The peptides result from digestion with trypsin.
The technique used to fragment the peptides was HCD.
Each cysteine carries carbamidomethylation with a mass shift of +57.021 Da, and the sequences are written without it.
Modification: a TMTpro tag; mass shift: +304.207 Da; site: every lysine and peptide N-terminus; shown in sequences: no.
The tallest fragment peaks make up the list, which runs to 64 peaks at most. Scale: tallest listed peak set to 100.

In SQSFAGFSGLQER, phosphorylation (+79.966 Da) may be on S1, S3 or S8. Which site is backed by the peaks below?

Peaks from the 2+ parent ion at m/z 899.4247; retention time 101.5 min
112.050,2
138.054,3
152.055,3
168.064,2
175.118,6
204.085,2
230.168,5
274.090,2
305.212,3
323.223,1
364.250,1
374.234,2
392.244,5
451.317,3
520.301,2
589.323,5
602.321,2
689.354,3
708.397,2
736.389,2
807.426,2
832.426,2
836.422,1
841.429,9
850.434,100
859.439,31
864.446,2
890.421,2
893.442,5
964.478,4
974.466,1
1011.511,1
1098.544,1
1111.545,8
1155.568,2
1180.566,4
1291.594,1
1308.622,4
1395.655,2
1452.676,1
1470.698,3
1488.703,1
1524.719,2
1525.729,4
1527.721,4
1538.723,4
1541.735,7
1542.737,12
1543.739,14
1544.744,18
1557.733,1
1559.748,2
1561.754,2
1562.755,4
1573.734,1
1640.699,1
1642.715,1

The modified residue is S3: SQS(+79.97)FAGFSGLQER. A fit to b1 at 392.244 and b2 at 520.301 is obtained with S3 and not with S1. S3 fits y8 at 893.442, y9 at 964.478 and y10 at 1111.545; the alternative, S8, fails to.

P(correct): 99%
Identified fragments: y1 (175.118), y5 (602.321), y6 (689.354), y7 (836.422), y8 (893.442), y9 (964.478), y10 (1111.545), b1 (392.244), b2 (520.301), y11-H3PO4 (1180.566), y12-H3PO4 (1308.622), b3-H3PO4 (589.323), b4-H3PO4 (736.389), b5-H3PO4 (807.426), b6-H3PO4 (864.446), b7-H3PO4 (1011.511), b8-H3PO4 (1098.544), b9-H3PO4 (1155.568), a1 (364.250), precursor-H3PO4 2+ (850.434), precursor-H2O 2+ (890.421), cleaved tag (305.212)